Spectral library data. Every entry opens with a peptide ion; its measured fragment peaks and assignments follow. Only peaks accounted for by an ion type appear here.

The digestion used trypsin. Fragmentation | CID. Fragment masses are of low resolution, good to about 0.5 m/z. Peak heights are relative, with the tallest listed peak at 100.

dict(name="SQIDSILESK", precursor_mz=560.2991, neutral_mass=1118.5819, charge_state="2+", ions=[(904.47, 100, "y8"), (791.43, 57, "y7"), (905.66, 40, "y8 13C"), (216.10, 37, "b2"), (551.06, 36, "p-H2O++"), (792.60, 24, "y7 13C"), (363.32, 16, "y3"), (234.22, 12, "y2"), (886.56, 10, "b8"), (329.26, 9, "b3"), (676.65, 8, "y6"), (858.56, 7, "a8"), (345.30, 7, "y3-H2O"), (868.37, 6, "b8-H2O"), (973.53, 6, "b9"), (476.29, 6, "y4"), (444.36, 5, "b4"), (199.03, 5, "b2-NH3"), (589.33, 4, "y5")])
Confidence in the match: almost certain, 99%

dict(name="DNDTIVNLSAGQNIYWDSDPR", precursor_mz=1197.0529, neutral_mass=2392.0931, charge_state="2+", ions=[(938.47, 100, "y7"), (1508.78, 71, "y13"), (1421.84, 66, "y12"), (1350.61, 62, "y11"), (1509.75, 62, "y13 13C"), (775.40, 50, "y6"), (1351.63, 40, "y11 13C"), (1455.81, 40, "b14"), (1735.97, 25, "y15"), (885.40, 23, "b8"), (1165.72, 22, "y9"), (1621.79, 21, "y14"), (1422.75, 20, "y12 13C"), (1835.01, 20, "y16"), (1618.70, 19, "b15"), (1166.57, 17, "y9 13C"), (920.45, 16, "y7-H2O"), (772.30, 15, "b7"), (589.27, 15, "y5"), (1438.84, 14, "b14-NH3"), (939.51, 14, "y7 13C"), (955.52, 12, "b9-NH3"), (776.35, 11, "y6 13C"), (954.47, 11, "b9-H2O"), (1228.59, 10, "b12")])
Confidence in the match: almost certain, 99%